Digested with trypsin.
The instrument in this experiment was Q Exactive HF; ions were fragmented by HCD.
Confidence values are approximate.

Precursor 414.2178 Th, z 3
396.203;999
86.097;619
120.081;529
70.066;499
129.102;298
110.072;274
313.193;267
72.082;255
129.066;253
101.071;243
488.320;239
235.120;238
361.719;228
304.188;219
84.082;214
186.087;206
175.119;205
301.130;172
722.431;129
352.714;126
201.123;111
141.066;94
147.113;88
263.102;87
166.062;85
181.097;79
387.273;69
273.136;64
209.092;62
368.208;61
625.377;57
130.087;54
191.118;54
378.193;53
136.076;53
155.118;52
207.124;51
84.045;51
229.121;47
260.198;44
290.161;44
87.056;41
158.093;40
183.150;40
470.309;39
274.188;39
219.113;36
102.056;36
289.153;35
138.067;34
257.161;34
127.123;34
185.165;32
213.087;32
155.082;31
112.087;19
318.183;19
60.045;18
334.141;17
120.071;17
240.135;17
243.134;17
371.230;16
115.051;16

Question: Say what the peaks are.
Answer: 175.119 -> y1 +R | 274.188 -> y2 +V | 387.273 -> y3 +L | 488.320 -> y4 +T | 625.377 -> y5 +H | 313.193 -> y5^2 | 722.431 -> y6 +P | 361.719 -> y6^2 | 129.066 -> b2 +AG | 186.087 -> b3 +G | 257.161 -> y2-NH3 | 470.309 -> y4-H2O | 304.188 -> y5-H2O^2 | 352.714 -> y6-H2O^2 | 101.071 -> a2 | 158.093 -> a3 | 87.056 -> int. GG-CO | 115.051 -> int. GG | 191.118 -> int. AF-CO | 207.124 -> int. PH-CO | 213.087 -> int. DP | 219.113 -> int. AF | 235.120 -> int. PH | 263.102 -> int. FD | 334.141 -> int. AFD | 70.066 -> immonium P | 72.082 -> immonium V | 86.097 -> immonium L/I | 110.072 -> immonium H | 112.087 -> immonium R-NH3 | 120.081 -> immonium F

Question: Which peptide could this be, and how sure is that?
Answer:
* AGGAFDPHTLVR: 99%

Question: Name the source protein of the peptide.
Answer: Synaptogyrin (SYNGR1, A0ABI7XW05), residues 11 to 22.

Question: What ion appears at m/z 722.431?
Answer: The m/z 722.431 peak is y6, meaning the last 6 residues (PHTLVR), charge 1+.

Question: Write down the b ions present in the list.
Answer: b2 and b3.

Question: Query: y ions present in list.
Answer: y1, y2, y3, y4, y5 and y6.